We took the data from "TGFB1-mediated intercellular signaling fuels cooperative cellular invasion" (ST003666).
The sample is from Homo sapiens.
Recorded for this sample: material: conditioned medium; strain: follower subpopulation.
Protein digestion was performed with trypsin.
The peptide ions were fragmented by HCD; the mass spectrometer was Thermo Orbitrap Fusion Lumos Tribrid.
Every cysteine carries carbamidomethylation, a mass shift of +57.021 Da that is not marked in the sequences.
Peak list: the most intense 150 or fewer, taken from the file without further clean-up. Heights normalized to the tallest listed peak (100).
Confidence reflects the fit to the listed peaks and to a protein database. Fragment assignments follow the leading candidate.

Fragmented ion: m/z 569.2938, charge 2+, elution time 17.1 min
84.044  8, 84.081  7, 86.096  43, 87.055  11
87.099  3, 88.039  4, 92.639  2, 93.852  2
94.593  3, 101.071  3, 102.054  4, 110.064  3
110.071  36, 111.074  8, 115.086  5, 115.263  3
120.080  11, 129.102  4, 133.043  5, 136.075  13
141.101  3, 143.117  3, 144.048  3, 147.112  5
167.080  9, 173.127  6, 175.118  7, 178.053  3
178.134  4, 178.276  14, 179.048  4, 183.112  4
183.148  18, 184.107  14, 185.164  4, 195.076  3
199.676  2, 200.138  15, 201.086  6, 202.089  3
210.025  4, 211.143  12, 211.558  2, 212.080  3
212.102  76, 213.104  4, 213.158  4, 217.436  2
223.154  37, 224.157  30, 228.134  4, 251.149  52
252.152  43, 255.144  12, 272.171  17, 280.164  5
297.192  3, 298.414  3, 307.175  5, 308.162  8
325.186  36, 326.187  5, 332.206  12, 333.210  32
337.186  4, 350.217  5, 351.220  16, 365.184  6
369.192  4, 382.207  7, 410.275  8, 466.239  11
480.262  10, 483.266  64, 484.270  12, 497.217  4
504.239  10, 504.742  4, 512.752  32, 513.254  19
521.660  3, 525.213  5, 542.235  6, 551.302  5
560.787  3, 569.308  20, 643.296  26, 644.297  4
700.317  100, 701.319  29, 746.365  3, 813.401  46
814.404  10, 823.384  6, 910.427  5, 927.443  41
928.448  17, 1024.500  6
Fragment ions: 175.12 is y1+ +R | 272.17 is y2+ +P | 483.27 is y4+ +PN | 643.30 is y5+ +C | 700.32 is y6+ +G | 813.40 is y7+ +L | 927.44 is y8+ +N | 1024.50 is y9+ +P | 512.75 is y9++ | 211.14 is b2+ +LP | 325.19 is b3+ +N | 255.14 is y2-NH3+ | 466.24 is y4-NH3+ | 504.24 is y9-NH3++ | 307.18 is b3-H2O+ | 308.16 is b3-NH3+ | 183.15 is a2+ | 297.19 is a3+ | 184.11 is int(PN-CO) | 200.14 is int(NL-CO) | 212.10 is int(PN) | 228.13 is int(NL) | 382.21 is int(PNLG) | 542.24 is int(PNLGC) | 86.10 is imm(L/I) | 87.06 is imm(N) | 133.04 is imm(C(cam)) | 87.10 is imm(L/I) iso1 | 213.10 is int(PN) iso1 | 326.19 is b3+ iso1 | 484.27 is y4+ iso1 | 504.74 is y9-NH3++ iso1 | 513.25 is y9++ iso1 | 644.30 is y5+ iso1 | 701.32 is y6+ iso1 | 814.40 is y7+ iso1 | 928.45 is y8+ iso1
Assignment: LPNLGCPNPR (confidence 99%)
PTMs: only the fixed ones
Formula: C48H80N16O14S
Calculated mass: 1136.5761 Da
Protein: CCN family member 1 (CCN1, O00622)
Protein positions: 140-149
Species: Homo sapiens
Specificity: one end was not made by the enzyme
Order not fixed by the main ion series: P7-N8